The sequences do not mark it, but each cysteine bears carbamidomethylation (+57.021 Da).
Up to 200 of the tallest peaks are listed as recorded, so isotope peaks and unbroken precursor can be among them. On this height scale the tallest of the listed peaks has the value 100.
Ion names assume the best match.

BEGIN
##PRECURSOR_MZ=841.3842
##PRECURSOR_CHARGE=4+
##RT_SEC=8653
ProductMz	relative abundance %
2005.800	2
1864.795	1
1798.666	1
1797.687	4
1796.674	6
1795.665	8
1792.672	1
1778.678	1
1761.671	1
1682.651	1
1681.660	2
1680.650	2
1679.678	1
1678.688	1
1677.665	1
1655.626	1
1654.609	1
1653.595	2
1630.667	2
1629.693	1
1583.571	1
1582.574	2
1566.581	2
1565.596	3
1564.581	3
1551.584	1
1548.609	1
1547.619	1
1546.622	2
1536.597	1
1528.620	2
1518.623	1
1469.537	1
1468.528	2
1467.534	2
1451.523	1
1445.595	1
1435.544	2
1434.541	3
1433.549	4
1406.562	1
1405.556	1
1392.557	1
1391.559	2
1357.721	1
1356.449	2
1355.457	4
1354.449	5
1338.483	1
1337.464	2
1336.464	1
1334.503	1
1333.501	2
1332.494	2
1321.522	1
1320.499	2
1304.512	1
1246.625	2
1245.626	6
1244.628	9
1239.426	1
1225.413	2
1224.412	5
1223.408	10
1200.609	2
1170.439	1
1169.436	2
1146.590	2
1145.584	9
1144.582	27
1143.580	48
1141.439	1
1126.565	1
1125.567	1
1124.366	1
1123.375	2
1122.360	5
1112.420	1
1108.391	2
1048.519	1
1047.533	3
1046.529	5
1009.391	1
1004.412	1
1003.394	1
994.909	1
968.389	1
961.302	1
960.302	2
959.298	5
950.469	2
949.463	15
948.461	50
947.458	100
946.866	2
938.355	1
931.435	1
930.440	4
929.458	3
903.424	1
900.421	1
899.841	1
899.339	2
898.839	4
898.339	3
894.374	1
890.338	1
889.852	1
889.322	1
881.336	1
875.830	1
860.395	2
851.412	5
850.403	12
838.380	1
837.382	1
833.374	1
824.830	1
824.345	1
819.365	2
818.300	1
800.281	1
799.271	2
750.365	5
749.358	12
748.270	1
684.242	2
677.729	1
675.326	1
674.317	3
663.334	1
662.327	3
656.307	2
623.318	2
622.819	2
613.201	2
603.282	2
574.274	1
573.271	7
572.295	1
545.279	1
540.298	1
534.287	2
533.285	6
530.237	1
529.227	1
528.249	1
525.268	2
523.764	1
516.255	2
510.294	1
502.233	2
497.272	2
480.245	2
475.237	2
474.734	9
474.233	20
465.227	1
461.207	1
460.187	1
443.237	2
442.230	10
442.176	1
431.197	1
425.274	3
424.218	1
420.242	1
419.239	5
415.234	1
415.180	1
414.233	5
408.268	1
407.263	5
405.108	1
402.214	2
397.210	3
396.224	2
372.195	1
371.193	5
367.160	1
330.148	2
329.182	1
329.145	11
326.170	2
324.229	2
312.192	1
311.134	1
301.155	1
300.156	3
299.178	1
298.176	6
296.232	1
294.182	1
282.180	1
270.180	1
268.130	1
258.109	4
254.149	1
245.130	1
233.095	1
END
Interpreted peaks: y3 = 419.239; y4 = 533.285; y5 = 662.327; y6 = 749.358; y7 = 850.403; y8 = 947.458; y8²⁺ = 474.233; y9 = 1046.529; y9²⁺ = 523.764; y10 = 1143.580; y10²⁺ = 572.295; y11 = 1244.628; y11²⁺ = 622.819; y12 = 1357.721; b4 = 329.145; b5 = 442.230; b6 = 573.271; b7 = 674.317; b8 = 837.382; b13 = 1391.559; b15 = 1680.650; b16 = 1795.665; b16²⁺ = 898.339; b17²⁺ = 946.866; b18 = 2005.800; y3-NH3 = 402.214; y4-NH3 = 516.255; y7-NH3 = 833.374; y8-NH3 = 930.440; y8-H2O²⁺ = 465.227; y10-H2O = 1125.567; b4-H2O = 311.134; b5-H2O = 424.218; b7-H2O = 656.307; b8-H2O = 819.365; a5 = 414.233; a6 = 545.279; internal MT = 233.095; internal LM = 245.130; internal AAD = 258.109; internal PVP = 294.182; internal TPV = 298.176; internal ADL = 300.156; internal ITP = 312.192; internal PLI = 324.229; internal DPL = 326.170; internal AADL = 371.193; internal CED = 405.108; internal PTSE = 415.180; internal PLIT = 425.274; internal ADLM = 431.197; internal DLMT = 461.207; internal PTSEN = 529.227; internal TPV M+1 = 299.178; b4 M+1 = 330.148; internal AADL M+1 = 372.195; a5 M+1 = 415.234; y3 M+1 = 420.242; b5 M+1 = 443.237; y8²⁺ M+1 = 474.734; y8²⁺ M+2 = 475.237; y4 M+1 = 534.287; b6 M+1 = 574.274; y11²⁺ M+1 = 623.318; y5 M+1 = 663.334; b7 M+1 = 675.326; y6 M+1 = 750.365; b8 M+1 = 838.380; y7 M+1 = 851.412; b16²⁺ M+1 = 898.839; b16²⁺ M+2 = 899.339; b16²⁺ M+3 = 899.841; y8-NH3 M+1 = 931.435; y8 M+1 = 948.461; y8 M+2 = 949.463; y8 M+3 = 950.469; y9 M+1 = 1047.533; y10-H2O M+1 = 1126.565; y10 M+1 = 1144.582; y10 M+2 = 1145.584; y10 M+3 = 1146.590; y11 M+1 = 1245.626; y11 M+2 = 1246.625; b13 M+1 = 1392.557; b15 M+1 = 1681.660; b15 M+2 = 1682.651; b16 M+1 = 1796.674; b16 M+2 = 1797.687
Suggested sequence: AAADLMTYCDAHACEDPLITPVPTSENPFR
Chance of being right: 0.98
Molecular formula: C144H220N38O49S3 | Calculated monoisotopic mass: 3361.5053 Da | Bond coverage: 19 of 29 | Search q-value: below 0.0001 | From protein: Guanine nucleotide-binding protein G(I)/G(S)/G(O) subunit gamma-3 (Gng3, P63216) | Location: 37-66 | Taxon: Mus musculus | Precursor neutral mass: 3361.508 Da | Order not fixed by the main ion series: A1-D4, C9-A13, C14-E15, P28-R30

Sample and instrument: The sample analysed here came from Mus musculus. Conditions of this sample: material: whole brain lysate immunoprecipitate; treatment: anti-Gαo IP, GDP; dose: 100 µM nucleotide; extract: gel plug in-gel tryptic digest. Peptides were generated by digestion with trypsin. Instrument for these spectra: Q Exactive Plus.